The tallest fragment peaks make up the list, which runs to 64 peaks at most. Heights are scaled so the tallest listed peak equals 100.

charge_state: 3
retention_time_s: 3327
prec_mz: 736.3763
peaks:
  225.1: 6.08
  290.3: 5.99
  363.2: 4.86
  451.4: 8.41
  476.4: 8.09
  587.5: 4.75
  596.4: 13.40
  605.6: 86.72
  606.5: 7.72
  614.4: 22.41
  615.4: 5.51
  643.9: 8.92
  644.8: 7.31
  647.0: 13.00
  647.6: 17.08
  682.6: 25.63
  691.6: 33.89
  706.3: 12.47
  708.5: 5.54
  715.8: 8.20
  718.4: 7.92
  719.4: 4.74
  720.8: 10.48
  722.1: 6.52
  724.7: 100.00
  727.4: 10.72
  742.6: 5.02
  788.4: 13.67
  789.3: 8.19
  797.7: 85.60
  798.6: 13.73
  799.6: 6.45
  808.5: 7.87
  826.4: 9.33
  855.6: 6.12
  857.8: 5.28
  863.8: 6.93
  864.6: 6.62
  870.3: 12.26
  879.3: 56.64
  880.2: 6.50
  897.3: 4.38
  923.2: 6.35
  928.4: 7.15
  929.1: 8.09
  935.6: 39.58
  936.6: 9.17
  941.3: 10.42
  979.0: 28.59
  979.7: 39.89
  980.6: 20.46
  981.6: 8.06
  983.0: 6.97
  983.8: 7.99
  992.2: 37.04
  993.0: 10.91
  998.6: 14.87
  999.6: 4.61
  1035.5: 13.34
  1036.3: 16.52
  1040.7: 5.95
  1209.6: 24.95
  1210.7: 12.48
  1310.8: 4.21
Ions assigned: 605.6 y10++ or y5, 797.7 y14++, 879.3 y15++, 935.6 y16++, 992.2 y17++, 691.6 y12++, 682.6 y12-H2O++, 1209.6 y10, 614.4 b5, 998.6 b9, 788.4 y14-H2O++, 596.4 b5-H2O or y10-H2O++, 1035.5 y18++, 647.0 y11-H2O++, 1210.7 y10 M+1, 826.4 b7, 451.4 b4, 476.4 y4, 808.5 b7-H2O, 923.2 b16++, 855.6 y7, 225.1 b2, 615.4 b5 M+1, 742.6 y6, 363.2 y3, 587.5 y5-H2O, 999.6 b9 M+1, 897.3 b8, 1310.8 y11
ID: HSILYPDATPEQIHELTSR, near certain
Elemental formula: C97H151N27O32; Theoretical neutral mass: 2206.1018 Da; Precursor mass error: +2.4 ppm; Matched intensity: 56%; Backbone bonds with an ion: 12 of 18

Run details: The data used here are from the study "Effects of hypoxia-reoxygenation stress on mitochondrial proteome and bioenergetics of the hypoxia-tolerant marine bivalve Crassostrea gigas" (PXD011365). The sample was prepared from Magallana gigas. Conditions of this sample: material: gill mitochondria. Digestion: trypsin. Dissociation method: CID. Fragment m/z values are accurate only to about 0.5.